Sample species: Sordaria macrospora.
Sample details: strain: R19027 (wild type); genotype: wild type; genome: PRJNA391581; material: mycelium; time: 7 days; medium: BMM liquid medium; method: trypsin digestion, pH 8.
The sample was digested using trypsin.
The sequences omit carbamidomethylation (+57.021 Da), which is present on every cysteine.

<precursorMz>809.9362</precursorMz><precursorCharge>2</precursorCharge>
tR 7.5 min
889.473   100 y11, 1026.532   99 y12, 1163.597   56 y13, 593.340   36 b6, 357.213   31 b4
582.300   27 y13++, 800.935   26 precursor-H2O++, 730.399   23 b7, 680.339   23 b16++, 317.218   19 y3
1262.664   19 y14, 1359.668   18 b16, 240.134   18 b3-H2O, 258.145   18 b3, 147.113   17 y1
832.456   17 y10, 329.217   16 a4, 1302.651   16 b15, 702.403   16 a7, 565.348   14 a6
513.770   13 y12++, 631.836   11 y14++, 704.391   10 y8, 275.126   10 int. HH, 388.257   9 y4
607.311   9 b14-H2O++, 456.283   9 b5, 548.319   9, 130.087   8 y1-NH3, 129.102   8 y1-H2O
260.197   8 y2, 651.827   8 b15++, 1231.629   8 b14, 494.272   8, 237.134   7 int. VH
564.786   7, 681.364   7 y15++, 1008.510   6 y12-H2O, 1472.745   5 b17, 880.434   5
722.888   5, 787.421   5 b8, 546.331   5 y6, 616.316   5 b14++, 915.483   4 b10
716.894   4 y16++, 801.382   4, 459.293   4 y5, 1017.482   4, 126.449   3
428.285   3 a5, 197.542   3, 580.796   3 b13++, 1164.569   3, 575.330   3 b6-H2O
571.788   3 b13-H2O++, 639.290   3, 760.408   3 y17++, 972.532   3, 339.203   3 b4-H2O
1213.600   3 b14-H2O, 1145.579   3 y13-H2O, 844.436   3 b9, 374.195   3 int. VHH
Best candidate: VSAVVHHGGAGTSAAGIK [99%]
Chemical formula: C69H115N23O22 | Calculated monoisotopic mass: 1617.8587 Da | Mass error: -0.5 ppm | Intensity explained: 93% | Cleavages seen: 16 of 17 | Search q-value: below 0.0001 | Organism: Sordaria macrospora | Precursor neutral mass: 1617.858 Da | Order taken from the database: G11-T12